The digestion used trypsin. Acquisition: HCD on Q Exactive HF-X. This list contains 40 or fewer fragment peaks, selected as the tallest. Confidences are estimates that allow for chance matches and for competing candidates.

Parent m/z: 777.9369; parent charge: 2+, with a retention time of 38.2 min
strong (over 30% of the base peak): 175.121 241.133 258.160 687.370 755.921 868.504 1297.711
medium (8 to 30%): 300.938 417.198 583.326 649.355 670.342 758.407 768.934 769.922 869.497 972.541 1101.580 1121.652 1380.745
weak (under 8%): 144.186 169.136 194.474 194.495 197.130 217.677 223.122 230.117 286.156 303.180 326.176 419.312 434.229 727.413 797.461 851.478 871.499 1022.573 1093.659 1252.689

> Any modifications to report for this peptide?
No, none.

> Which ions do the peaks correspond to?
y1 = 175.121; y2 = 303.180; y3 = 434.229; y6 = 687.370; y7 = 758.407; y8 = 871.499; y9 = 972.541; y10 = 1101.580; y12 = 1297.711; y12(2+) = 649.355; y13(2+) = 727.413; b2 = 258.160; b5 = 583.326; b7 = 797.461; b8 = 868.504; b10 = 1022.573; b11 = 1121.652; b12 = 1252.689; b13 = 1380.745; y2-NH3 = 286.156; y3-NH3 = 417.198; y6-NH3 = 670.342; b2-NH3 = 241.133; b8-NH3 = 851.478; prec-H2O(2+) = 768.934; internal PV-CO = 169.136; internal PV = 197.130; internal PVE = 326.176

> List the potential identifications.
{"TRPVETLAPGVMQR": "99%"}